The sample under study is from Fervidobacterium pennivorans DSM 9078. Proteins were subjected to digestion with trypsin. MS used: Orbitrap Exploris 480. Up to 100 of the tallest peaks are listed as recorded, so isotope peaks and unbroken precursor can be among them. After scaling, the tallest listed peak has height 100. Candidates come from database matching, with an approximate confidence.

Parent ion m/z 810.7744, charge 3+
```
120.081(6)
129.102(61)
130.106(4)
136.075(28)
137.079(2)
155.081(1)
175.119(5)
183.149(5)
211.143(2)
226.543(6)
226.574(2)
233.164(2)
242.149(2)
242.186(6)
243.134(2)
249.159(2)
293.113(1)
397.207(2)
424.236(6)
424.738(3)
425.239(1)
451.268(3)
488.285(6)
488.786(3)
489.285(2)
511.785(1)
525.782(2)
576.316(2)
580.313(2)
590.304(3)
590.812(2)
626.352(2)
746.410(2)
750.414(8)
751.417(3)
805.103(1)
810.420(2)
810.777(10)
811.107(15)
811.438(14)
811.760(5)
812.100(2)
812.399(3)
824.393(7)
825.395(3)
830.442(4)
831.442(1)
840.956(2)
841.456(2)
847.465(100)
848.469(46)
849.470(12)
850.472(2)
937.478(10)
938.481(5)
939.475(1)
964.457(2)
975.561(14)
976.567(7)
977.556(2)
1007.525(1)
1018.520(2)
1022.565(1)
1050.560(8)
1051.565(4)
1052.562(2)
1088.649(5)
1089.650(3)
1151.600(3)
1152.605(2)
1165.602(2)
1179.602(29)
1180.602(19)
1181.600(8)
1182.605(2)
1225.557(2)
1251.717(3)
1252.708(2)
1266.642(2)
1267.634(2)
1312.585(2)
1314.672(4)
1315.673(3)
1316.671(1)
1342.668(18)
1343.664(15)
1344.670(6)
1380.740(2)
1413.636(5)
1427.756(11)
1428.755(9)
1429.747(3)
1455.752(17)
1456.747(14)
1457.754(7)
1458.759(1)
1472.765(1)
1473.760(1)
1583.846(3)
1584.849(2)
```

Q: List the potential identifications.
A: FLERYDLLEYLKPGIELYR
Conf.: confident, 99%
Other possibilities: none close

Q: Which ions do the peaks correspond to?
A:
mz,ion
120.081,imm. F
136.075,imm. Y
137.079,imm. Y iso1
155.081,int. PG
175.119,y1
233.164,a2
242.186,int. LK
243.134,int. LE
293.113,int. EY
397.207,int. PGIE
424.236,y7++
424.738,y7++ iso1
425.239,y7++ iso2
451.268,y3
488.285,y8++
488.786,y8++ iso1
489.285,y8++ iso2
525.782,b8++
580.313,y4
590.304,b9++
626.352,y10++
750.414,y6
751.417,y6 iso1
805.103,p-NH3+++
810.777,p+++
811.107,p+++ iso1
811.438,p+++ iso2
824.393,b6
825.395,b6 iso1
830.442,y7-NH3
831.442,y7-NH3 iso1
840.956,b13++
841.456,b13++ iso1
847.465,y7
848.469,y7 iso1
849.470,y7 iso2
850.472,y7 iso3
937.478,b7
938.481,b7 iso1
975.561,y8
976.567,y8 iso1
1022.565,a8
1050.560,b8
1051.565,b8 iso1
1052.562,b8 iso2
1088.649,y9
1089.650,y9 iso1
1179.602,b9
1180.602,b9 iso1
1181.600,b9 iso2
1182.605,b9 iso3
1251.717,y10
1314.672,a10
1315.673,a10 iso1
1316.671,a10 iso2
1342.668,b10
1343.664,b10 iso1
1344.670,b10 iso2
1380.740,y11
1427.756,a11
1428.755,a11 iso1
1429.747,a11 iso2
1455.752,b11
1456.747,b11 iso1
1457.754,b11 iso2
1458.759,b11 iso3
1583.846,b12
1584.849,b12 iso1

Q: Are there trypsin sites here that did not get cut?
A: 1 found, after R4.

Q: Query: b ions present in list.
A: b6, b7, b8, b9, b10, b11, b12 and b13.

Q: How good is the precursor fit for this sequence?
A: The calculated m/z equals 810.7738; accordingly, the error equals +0.8 ppm.